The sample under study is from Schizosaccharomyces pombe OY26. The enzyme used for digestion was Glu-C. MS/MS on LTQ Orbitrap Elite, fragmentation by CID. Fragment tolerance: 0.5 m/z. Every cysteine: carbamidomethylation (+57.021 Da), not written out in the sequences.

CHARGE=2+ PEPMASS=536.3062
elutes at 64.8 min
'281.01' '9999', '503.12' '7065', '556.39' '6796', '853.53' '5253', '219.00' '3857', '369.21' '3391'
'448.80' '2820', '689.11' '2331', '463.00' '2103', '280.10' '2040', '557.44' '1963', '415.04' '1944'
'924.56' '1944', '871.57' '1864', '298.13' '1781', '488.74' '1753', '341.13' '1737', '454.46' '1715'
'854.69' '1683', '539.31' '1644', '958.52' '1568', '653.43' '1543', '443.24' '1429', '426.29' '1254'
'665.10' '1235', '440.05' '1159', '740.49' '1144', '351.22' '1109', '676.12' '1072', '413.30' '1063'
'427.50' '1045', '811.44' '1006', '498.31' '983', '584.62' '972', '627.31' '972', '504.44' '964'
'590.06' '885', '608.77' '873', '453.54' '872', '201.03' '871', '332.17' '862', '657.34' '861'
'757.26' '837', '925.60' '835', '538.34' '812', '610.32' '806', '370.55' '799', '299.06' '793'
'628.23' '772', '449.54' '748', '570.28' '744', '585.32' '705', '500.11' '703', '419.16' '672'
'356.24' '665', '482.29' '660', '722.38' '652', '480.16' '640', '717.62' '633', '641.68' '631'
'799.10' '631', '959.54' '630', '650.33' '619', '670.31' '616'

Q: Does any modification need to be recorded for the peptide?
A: None to report.

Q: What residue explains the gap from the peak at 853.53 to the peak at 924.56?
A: The peaks are 71.03 apart, matching alanine (A) with residue mass 71.04.

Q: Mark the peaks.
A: b5 = 556.39, b8 = 853.53, y2 = 219.00, b5 iso1 = 557.44, b9 = 924.56, y8 = 871.57, b8 iso1 = 854.69, b5-NH3 = 539.31, y9 = 958.52, b6 = 653.43, b4 = 443.24, b4-NH3 = 426.29, b7 = 740.49, y5-H2O = 498.31, b2 or y2-H2O = 201.03, y3 = 332.17, b9 iso1 = 925.60, b5-H2O = 538.34, y4 = 419.16, b7-H2O = 722.38, y9 iso1 = 959.54

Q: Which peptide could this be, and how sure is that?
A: ISKNLPSIAE 0.99

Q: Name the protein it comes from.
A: Probable ubiquitin carboxyl-terminal hydrolase 12 (ubp12, O60079), residues 46 to 55.

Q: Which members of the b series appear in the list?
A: b4, b5, b6, b7, b8 and b9.

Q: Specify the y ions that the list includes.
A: y2, y3, y4, y8 and y9.